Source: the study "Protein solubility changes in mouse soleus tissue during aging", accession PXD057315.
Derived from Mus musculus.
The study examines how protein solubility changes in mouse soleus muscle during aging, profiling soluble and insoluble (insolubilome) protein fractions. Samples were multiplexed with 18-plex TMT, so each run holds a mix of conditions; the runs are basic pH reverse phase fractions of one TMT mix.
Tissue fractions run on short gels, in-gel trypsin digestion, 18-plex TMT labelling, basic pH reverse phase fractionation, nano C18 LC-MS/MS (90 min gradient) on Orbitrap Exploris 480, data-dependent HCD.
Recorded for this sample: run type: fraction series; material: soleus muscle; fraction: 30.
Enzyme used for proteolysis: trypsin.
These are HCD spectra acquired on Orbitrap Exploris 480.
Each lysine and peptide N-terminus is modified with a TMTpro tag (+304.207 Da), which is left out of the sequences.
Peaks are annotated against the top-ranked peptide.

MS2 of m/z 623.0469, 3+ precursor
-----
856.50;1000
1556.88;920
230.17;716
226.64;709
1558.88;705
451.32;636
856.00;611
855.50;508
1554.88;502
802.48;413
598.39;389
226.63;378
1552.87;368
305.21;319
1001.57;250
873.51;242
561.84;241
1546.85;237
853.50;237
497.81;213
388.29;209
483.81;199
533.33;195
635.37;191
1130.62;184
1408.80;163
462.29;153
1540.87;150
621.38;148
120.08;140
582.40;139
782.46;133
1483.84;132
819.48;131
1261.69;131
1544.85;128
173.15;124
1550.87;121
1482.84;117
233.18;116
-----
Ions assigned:
imm. F: 120.08
whole tag: 305.21
y1: 451.32
b3^2+: 462.29
b4^2+: 497.81
b5^2+: 533.33
b6^2+: 561.84
y2: 598.39
b7^2+: 635.37
y4: 802.48
y5: 873.51
y7: 1001.57
y8: 1130.62
Suggested sequence: KEGAAGFFK
Confidence: 0.99
Runners-up: none
PTMs: only the fixed ones | Calculated mass: 1866.1185 Da | Precursor mass error: +0.2 ppm | Intensity explained: 28% | Bonds covered: 8 of 8 | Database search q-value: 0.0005 | Residues whose order the peaks leave open: none